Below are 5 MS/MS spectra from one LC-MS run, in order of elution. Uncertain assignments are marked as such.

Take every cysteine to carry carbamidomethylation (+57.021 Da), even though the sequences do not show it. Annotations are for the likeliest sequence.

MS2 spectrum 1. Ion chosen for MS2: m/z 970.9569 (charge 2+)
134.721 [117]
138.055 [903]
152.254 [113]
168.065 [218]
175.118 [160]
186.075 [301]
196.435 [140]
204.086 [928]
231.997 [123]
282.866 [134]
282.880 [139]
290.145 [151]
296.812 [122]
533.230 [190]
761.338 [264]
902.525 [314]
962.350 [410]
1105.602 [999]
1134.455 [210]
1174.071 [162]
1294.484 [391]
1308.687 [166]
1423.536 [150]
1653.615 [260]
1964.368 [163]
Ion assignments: no ion series assigned
Leading candidate: not identified
Part of the spectrum fits: QCTEECDEELDNEDR (2+, m/z 971.36): 175.118 -> y1 | 290.145 -> y2 | 533.230 -> y4 | 761.338 -> y6 | 1134.455 -> y9 | 1294.484 -> y10 | 1423.536 -> y11 | 1653.615 -> y13

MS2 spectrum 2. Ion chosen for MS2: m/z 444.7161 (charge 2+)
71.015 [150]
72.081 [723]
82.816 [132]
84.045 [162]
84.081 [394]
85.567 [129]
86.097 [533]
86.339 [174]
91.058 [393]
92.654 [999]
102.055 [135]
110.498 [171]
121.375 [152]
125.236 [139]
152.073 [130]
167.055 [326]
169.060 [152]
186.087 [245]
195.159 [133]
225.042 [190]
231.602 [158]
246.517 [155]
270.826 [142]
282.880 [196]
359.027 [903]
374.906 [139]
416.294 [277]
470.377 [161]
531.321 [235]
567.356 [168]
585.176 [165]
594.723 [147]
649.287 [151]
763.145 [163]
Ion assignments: no ion series assigned
Leading candidate: unassigned

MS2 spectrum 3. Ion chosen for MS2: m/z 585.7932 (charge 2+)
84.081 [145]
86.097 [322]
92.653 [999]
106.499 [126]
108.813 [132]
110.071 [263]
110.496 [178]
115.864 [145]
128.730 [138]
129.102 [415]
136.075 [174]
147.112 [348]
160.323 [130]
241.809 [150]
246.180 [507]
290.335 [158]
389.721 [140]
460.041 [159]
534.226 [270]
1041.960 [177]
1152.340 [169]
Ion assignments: no ion series assigned
Leading candidate: no peptide assigned

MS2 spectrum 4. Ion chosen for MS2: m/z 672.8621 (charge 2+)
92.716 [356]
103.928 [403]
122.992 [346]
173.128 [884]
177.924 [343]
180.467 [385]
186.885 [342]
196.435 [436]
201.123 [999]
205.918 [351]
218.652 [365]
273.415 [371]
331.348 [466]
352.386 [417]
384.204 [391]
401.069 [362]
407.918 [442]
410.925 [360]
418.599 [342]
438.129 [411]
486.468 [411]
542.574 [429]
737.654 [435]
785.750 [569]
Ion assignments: no ion series assigned
Leading candidate: none found

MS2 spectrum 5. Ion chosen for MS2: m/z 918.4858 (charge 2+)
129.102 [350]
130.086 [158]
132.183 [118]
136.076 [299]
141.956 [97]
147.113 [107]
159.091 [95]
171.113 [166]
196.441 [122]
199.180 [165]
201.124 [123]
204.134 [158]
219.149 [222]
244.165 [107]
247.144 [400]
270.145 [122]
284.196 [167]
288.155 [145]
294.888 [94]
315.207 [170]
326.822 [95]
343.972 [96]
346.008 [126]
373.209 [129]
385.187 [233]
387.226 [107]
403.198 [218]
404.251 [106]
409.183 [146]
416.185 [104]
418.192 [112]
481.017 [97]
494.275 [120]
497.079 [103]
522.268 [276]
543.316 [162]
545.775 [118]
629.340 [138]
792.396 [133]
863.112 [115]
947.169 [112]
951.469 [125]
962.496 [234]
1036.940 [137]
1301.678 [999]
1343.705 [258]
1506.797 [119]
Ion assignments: no ion series assigned
Leading candidate: unassigned

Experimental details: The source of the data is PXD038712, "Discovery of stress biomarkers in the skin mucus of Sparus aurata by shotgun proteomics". Organism(s): Sparus aurata. Skin mucus diluted, solubilised with DTT/EDTA buffer, cleaned up with a 2D clean-up kit, SP3 preparation, trypsin/LysC digestion; nanoLC C18 (50 cm) on Q Exactive, positive DDA top-10 HCD. Experimental condition: material: skin mucus; treatment: hypoxia. Digest: trypsin. The experiment used Q Exactive as its mass spectrometer.